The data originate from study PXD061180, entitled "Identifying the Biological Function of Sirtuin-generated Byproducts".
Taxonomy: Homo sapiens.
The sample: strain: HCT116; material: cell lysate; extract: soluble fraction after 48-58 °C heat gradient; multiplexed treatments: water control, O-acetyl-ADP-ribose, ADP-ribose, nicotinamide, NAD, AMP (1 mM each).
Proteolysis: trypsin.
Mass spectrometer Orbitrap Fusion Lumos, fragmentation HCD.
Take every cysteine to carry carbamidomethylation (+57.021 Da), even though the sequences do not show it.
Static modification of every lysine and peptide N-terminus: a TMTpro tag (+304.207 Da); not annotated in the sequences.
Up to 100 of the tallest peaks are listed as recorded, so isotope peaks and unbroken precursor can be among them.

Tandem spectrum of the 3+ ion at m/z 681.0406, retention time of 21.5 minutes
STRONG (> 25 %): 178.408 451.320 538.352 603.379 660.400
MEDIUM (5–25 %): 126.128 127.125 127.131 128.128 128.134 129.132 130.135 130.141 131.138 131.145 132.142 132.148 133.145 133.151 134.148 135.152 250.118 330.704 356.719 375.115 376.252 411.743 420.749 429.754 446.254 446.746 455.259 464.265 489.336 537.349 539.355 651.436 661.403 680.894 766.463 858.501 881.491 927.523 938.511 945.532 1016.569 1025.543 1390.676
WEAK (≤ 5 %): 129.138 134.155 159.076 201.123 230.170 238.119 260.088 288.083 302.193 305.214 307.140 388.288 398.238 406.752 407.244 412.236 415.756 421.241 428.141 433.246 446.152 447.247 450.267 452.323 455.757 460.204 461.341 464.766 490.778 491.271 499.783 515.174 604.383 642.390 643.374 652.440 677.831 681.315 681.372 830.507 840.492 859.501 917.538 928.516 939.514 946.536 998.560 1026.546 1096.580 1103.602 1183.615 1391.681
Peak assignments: 126.128 is tag reporter, 127.125 is tag reporter, 127.131 is tag reporter, 128.128 is tag reporter, 128.134 is tag reporter, 129.132 is tag reporter, 129.138 is tag reporter, 130.135 is tag reporter, 130.141 is tag reporter, 131.138 is tag reporter, 131.145 is tag reporter, 132.142 is tag reporter, 132.148 is tag reporter, 133.145 is tag reporter, 133.151 is tag reporter, 134.148 is tag reporter, 134.155 is tag reporter, 135.152 is tag reporter, 159.076 is internal SA, 201.123 is internal IS, 260.088 is internal SGD, 288.083 is internal GDD, 305.214 is tag ion, 375.115 is internal SGDD, 376.252 is b1, 451.320 is y1, 452.323 is y1 iso1, 461.341 is a2, 489.336 is b2, 538.352 is y2, 539.355 is y2 iso1, 603.379 is b3, 604.383 is b3 iso1, 642.390 is b4-H2O, 643.374 is b4-NH3, 651.436 is y3, 652.440 is y3 iso1, 660.400 is b4, 661.403 is b4 iso1, 766.463 is y4, 830.507 is a6, 840.492 is b6-H2O, 858.501 is b6, 859.501 is b6 iso1, 881.491 is y5, 917.538 is a7, 927.523 is b7-H2O, 938.511 is y6, 939.514 is y6 iso1, 945.532 is b7, 946.536 is b7 iso1, 998.560 is b8-H2O, 1016.569 is b8, 1025.543 is y7, 1026.546 is y7 iso1, 1096.580 is y8, 1103.602 is b9, 1183.615 is y9, 1390.676 is b12, 1391.681 is b12 iso1
Sequence: AINGPTSASGDDISK (confidence 0.99)
Chemical formula: C74[13C]14H147N19[15N]4O31; Explained intensity: 68%; Bond coverage: 13 of 14; Observed mass: 2040.100 Da; Residues the ladder does not order: P5-T6